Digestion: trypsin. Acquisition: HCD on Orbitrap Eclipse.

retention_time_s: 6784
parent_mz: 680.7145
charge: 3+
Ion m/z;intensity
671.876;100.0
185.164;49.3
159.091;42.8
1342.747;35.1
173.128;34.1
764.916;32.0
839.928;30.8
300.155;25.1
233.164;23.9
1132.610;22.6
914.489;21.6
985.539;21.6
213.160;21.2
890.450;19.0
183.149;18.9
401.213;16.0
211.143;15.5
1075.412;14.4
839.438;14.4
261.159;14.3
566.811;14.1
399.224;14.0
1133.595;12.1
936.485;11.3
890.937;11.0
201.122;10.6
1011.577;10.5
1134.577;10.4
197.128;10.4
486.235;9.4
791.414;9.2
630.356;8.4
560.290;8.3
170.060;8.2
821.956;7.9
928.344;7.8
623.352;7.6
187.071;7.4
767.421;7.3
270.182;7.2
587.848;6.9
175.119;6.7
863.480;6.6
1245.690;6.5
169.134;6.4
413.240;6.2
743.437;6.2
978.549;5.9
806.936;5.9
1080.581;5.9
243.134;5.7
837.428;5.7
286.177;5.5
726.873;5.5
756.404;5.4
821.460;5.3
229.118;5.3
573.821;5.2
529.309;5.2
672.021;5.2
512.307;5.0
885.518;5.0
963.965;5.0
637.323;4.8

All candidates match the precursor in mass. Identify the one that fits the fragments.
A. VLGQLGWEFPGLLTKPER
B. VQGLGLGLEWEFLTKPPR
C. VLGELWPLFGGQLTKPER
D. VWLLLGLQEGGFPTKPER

C

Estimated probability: 99%
Annotation: imm(W) at 159.09 | y1 at 175.12 | int PL-28 at 183.15 | a2 at 185.16 | int GE at 187.07 | int PL at 211.14 | b2 at 213.16 | int LF-28 at 233.16 | int EL at 243.13 | int LF at 261.16 | b3 at 270.18 | int LGE at 300.16 | b4 at 399.22 | y3 at 401.21 | int LGEL at 413.24 | int GELW at 486.24 | b5 at 512.31 | y4 at 529.31 | y10^2 at 566.81 | y11^2 at 623.35 | y5 at 630.36 | y12^2 at 671.88 | y6 at 743.44 | y13-17^2 at 756.40 | y13^2 at 764.92 | y14^2 at 821.46 | y14^2 isotope at 821.96 | y16^2 at 914.49 | y9 at 985.54 | y10 at 1132.61 | y11 at 1245.69 | y12 at 1342.75